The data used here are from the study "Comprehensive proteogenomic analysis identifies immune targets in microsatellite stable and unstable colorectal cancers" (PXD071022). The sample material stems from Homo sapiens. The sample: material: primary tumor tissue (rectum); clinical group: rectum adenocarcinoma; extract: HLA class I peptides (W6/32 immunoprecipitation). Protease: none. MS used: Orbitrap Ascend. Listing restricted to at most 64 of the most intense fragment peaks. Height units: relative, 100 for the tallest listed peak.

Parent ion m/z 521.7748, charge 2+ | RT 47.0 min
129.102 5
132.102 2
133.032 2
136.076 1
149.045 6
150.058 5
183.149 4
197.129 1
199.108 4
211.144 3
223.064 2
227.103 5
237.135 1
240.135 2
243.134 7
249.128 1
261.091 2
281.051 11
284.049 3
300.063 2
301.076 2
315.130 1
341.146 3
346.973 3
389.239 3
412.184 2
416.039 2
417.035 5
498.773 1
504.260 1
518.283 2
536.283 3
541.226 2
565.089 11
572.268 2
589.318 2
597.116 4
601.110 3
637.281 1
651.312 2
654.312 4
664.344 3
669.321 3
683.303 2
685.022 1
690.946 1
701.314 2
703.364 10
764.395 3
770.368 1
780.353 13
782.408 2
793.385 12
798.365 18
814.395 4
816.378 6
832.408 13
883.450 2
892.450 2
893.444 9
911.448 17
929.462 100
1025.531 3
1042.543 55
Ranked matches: {"LPENAEKEL": "99%"}
Formula: C45H75N11O17; Calculated monoisotopic mass: 1041.5342 Da; Matched intensity: 64%; Cleavages seen: 8 of 8; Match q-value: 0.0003; Organism: Homo sapiens; Neutral mass: 1041.535 Da; Stretches of unproven order: none
Peaks accounted for:
- y1, 132.102
- a2, 183.149
- internal-PE-CO, 199.108
- b2, 211.144
- internal-PE, 227.103
- y2-H2O, 243.134
- internal-ENA, 315.130
- internal-PEN, 341.146
- y3, 389.239
- internal-PENA, 412.184
- y4, 518.283
- internal-PENAE, 541.226
- y5, 589.318
- b6-NH3, 637.281
- b6, 654.312
- internal-PENAEK, 669.321
- y6, 703.364
- b7-H2O, 764.395
- b7, 782.408
- y7-H2O, 814.395
- y7, 832.408
- a8, 883.450
- b8-H2O, 893.444
- b8, 911.448
- y8, 929.462
- p, 1042.543